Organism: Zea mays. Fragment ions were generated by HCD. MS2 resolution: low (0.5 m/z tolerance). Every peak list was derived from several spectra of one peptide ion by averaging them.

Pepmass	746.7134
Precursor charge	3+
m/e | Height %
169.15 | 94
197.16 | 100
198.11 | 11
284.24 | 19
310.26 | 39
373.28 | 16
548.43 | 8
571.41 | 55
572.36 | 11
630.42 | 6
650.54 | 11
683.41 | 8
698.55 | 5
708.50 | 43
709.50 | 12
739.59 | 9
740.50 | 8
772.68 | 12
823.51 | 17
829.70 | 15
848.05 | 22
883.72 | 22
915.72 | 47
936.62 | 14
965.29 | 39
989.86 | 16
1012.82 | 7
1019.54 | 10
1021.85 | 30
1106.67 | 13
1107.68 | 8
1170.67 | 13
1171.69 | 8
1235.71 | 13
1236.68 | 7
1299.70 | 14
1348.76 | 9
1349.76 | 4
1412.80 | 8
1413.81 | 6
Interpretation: PVIVATNMLESM[Oxidation]IDHPTPTR
Conf.: 0.98
PTMs: oxidation on M12
Chemical formula: C96H160N26O31S2
Calculated mass: 2237.1184 Da
Share of listed intensity explained: 76%
Cleavages seen: 13 of 19
Ions assigned: [(197.16, "b2"), (169.15, "a2"), (571.41, "y5"), (915.72, "y16++"), (708.50, "y6"), (310.26, "b3"), (965.29, "y17++"), (1021.85, "y18++"), (823.51, "y7"), (373.28, "y3"), (829.70, "y14++"), (1299.70, "y11"), (936.62, "y8"), (1170.67, "y10"), (709.50, "y6 iso1"), (772.68, "y13++"), (650.54, "y11++"), (572.36, "y5 iso1"), (1171.69, "y10 iso1"), (1412.80, "y12"), (1012.82, "y18-H2O++"), (1413.81, "y12 iso1")]